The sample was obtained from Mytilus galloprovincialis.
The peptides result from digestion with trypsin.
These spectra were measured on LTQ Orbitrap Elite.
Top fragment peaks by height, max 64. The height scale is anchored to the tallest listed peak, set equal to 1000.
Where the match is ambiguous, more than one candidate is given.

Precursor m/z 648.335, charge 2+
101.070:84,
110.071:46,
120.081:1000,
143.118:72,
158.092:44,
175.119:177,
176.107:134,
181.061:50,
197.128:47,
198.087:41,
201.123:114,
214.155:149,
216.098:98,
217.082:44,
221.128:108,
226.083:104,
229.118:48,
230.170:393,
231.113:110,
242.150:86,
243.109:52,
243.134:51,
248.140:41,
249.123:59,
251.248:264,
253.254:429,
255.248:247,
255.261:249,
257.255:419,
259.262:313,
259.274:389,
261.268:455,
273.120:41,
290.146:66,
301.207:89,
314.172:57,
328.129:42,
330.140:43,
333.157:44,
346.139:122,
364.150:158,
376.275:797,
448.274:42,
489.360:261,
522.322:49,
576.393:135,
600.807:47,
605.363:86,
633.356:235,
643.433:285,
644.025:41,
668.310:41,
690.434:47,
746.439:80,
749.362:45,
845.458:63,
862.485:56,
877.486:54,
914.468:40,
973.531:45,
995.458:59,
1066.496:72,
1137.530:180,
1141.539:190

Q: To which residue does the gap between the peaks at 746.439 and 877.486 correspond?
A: Gap 131.047: methionine (M), residue mass 131.040.

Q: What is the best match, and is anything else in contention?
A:
#1 [+229.1629]-AFGQLMEDR: 99%

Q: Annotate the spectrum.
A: {"175.12": "y_1 +R", "290.15": "y_2 +D", "995.46": "y_8", "301.21": "b_1 +[+229.1629]-A", "448.27": "b_2 +F", "633.36": "b_4 +GQ", "746.44": "b_5 +L", "877.49": "b_6 +M", "158.09": "y_1-17", "273.12": "y_2-17", "605.36": "a_4", "101.07": "imm Q", "120.08": "imm F", "230.17": "tag ion"}

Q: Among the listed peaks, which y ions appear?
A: y1, y2 and y8.

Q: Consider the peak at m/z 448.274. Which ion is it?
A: m/z 448.274 = b_2; the first 2 residues (AF), charge 1+.

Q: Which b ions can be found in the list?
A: b1, b2, b4, b5 and b6.